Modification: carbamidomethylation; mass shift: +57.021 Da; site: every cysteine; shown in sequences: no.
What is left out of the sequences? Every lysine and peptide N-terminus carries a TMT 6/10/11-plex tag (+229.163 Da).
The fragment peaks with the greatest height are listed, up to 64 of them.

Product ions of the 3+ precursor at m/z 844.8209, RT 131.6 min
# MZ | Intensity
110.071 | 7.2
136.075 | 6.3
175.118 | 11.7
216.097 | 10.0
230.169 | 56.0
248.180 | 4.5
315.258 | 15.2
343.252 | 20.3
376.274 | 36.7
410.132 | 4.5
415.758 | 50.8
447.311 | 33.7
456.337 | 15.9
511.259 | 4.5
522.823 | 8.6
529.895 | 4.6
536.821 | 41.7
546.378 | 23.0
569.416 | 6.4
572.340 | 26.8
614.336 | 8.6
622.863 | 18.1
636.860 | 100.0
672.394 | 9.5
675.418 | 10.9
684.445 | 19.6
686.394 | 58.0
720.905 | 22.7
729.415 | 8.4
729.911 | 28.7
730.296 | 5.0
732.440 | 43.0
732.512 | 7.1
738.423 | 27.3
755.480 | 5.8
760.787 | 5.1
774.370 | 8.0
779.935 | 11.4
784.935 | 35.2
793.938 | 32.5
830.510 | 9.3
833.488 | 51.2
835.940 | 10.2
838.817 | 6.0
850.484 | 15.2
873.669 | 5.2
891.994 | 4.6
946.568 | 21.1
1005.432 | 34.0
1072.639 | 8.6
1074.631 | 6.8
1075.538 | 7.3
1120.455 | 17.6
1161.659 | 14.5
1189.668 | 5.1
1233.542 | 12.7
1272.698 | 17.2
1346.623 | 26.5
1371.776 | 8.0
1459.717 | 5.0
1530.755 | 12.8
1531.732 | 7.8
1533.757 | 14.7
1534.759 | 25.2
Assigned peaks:
376.274  y1
447.311  y2
546.378  y3
675.418  y4
732.440  y5
833.488  y6
946.568  y7
1074.631  y8
1161.659  y9
830.510  b3
415.758  b3^2+
1072.639  b5
536.821  b5^2+
572.340  b6^2+
636.860  b7^2+
1371.776  b8
686.394  b8^2+
729.911  b9^2+
793.938  b10^2+
850.484  b11^2+
720.905  b9-H2O^2+
784.935  b10-H2O^2+
891.994  b12-H2O^2+
838.817  precursor-H2O^3+
216.097  int(SQ)
230.169  whole tag
Leading candidate: KQDLEAEVSQLTGEVAK, 99%
Modifications: only the fixed ones
Theoretical neutral mass: 2531.4415 Da
Precursor mass error: -0.3 ppm
Cleavages seen: 13 of 16
Protein: Diaphanous related formin 1 (DIAPH1, A0ABI8AE15)
Residues: 534-550
Taxon: Felis catus
Stretches of unproven order: K1-D3, L4-E5

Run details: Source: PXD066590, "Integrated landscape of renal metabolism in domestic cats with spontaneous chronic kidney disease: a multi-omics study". Source organism: Felis catus. Conditions of this sample: material: kidney medulla. Proteolysis: trypsin. MS used: Orbitrap Fusion Lumos.